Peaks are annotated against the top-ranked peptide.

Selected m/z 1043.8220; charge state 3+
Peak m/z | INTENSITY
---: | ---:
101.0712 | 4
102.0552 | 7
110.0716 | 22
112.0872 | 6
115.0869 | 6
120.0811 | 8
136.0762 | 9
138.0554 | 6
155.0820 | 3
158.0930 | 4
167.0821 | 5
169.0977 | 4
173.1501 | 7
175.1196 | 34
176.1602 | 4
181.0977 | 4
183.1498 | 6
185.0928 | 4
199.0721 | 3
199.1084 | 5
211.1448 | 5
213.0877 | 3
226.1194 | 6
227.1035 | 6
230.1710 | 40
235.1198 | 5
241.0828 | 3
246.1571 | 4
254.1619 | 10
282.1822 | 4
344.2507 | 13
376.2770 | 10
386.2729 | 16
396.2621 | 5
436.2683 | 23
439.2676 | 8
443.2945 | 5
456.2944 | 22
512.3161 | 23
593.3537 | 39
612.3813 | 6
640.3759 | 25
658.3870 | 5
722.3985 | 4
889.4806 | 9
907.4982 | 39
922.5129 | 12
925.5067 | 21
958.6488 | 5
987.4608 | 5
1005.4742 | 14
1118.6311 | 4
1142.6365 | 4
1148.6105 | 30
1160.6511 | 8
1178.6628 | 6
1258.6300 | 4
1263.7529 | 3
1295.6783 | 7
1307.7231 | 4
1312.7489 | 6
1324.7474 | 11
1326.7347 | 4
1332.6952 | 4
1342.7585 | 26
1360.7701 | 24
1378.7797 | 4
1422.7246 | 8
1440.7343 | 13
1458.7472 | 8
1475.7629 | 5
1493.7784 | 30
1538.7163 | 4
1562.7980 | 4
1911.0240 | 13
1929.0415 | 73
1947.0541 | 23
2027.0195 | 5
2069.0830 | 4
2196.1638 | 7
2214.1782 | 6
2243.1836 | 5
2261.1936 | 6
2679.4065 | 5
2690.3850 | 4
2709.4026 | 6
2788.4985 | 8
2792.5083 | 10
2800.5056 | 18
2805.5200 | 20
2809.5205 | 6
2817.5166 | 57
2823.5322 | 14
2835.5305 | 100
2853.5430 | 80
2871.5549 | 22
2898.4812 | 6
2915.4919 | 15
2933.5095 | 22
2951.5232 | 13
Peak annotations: 175.1196 = y1, 246.1571 = y2, 456.2944 = y4, 593.3537 = y5, 722.3985 = y6, 922.5129 = y8, 1148.6105 = y10, 1295.6783 = y11, 1493.7784 = y13, 2027.0195 = y17, 386.2729 = b1, 443.2945 = b2, 658.3870 = b4, 158.0930 = y1-NH3, 439.2676 = y4-NH3, 1475.7629 = y13-H2O, 1562.7980 = y14-H3PO4, 1929.0415 = y17-H3PO4, 512.3161 = b3-H2O, 640.3759 = b4-H2O, 1005.4742 = b7-H3PO4, 1258.6300 = b9-H3PO4, 1538.7163 = b11-H3PO4, 282.1822 = internal PLA, 101.0712 = Imm-Q, 102.0552 = Imm-E, 110.0716 = Imm-H, 112.0872 = Imm-R-NH3, 120.0811 = Imm-F, 230.1710 = intact tag
Peptide matches:
  [TMT6plex]-RGSQPS[Phospho]T[Phospho]PRLS[Phospho]PTFPESIEHPLAR (70%)
  [TMT6plex]-RGS[Phospho]QPST[Phospho]PRLS[Phospho]PTFPESIEHPLAR (25%)
Protein's organism: Homo sapiens

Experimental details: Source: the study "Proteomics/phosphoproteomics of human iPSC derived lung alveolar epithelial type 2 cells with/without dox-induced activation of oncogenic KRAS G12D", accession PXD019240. Species: Homo sapiens. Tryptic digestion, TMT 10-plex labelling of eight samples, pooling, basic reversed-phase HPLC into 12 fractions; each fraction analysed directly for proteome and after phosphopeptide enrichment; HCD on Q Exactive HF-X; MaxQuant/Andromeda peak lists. Conditions of this sample: strain: iPSC line with NKX2-1 GFP and SFTPC tdTomato reporters; material: iPSC-derived alveolar epithelial type 2 cells; genotype: doxycycline-inducible KRAS G12D in AAVS1; extract: phosphopeptide enrichment; tmt mix: doxycycline vs vehicle. Peptides were generated by digestion with trypsin. Acquisition was done on Q Exactive HF-X. These are deconvoluted peaks, so an ion of higher charge, the precursor included, can appear at its 1+ m/z.